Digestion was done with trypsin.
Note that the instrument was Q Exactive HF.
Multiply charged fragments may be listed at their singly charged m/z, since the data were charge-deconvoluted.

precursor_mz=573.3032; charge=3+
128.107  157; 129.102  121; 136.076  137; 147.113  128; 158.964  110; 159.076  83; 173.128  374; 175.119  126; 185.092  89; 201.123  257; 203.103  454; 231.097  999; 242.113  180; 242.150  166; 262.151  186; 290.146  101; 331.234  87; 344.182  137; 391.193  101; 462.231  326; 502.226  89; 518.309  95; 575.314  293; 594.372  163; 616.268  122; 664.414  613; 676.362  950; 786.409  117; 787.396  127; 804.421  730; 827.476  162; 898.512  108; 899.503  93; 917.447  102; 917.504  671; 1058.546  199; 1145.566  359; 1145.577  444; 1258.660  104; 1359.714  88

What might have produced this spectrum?
VTGTTLSC(+57.02)AYPHVAIK
Assignment confidence: 99%
Other contenders: none

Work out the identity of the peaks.
m/z 129.102: y1-H2O
m/z 136.076: Imm-Y
m/z 147.113: y1
m/z 173.128: a2
m/z 201.123: b2
m/z 331.234: y3
m/z 518.309: int(PHVAI)
m/z 664.414: y6
m/z 827.476: y7
m/z 898.512: y8
m/z 1058.546: y9
m/z 1145.577: y10
m/z 1258.660: y11
m/z 1359.714: y12

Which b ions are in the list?
b2.